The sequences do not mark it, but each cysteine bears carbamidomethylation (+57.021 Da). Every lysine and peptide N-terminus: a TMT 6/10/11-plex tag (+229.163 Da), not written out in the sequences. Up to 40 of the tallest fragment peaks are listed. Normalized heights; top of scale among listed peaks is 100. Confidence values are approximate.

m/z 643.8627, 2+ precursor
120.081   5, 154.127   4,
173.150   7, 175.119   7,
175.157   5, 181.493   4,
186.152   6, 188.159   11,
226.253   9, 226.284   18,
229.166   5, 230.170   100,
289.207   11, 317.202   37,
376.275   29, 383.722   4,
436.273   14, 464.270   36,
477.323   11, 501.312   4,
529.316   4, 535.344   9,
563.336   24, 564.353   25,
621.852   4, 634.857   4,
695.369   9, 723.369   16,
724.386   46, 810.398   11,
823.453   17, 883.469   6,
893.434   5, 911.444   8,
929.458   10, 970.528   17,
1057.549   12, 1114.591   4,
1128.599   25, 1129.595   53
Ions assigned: 376.28 y1; 477.32 y2; 564.35 y3; 724.39 y4; 823.45 y5; 970.53 y6; 317.20 b1; 464.27 b2; 563.34 b3; 723.37 b4; 810.40 b5; 911.44 b6; 893.43 b6-H2O; 289.21 a1; 436.27 a2; 535.34 a3; 695.37 a4; 634.86 prec-H2O++; 120.08 immonium F; 230.17 cleaved tag
Suggested sequence: SFVCSTK (confident)
Chemical formula: C51[13C]8H97N11[15N]2O16S
Calculated monoisotopic mass: 1285.7106 Da
Share of listed intensity explained: 68%
Bonds covered: 6 of 6
Species: Homo sapiens
Residues the ladder does not order: none

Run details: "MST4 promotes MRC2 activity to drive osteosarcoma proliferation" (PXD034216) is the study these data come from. Organism(s): Homo sapiens. Experimental condition: strain: SaOS-2; material: osteosarcoma cells; tmt mix: MST4 overexpression and empty vector control, three replicates each. The proteins had been digested by trypsin. Instrument: Orbitrap Fusion; fragmentation: HCD.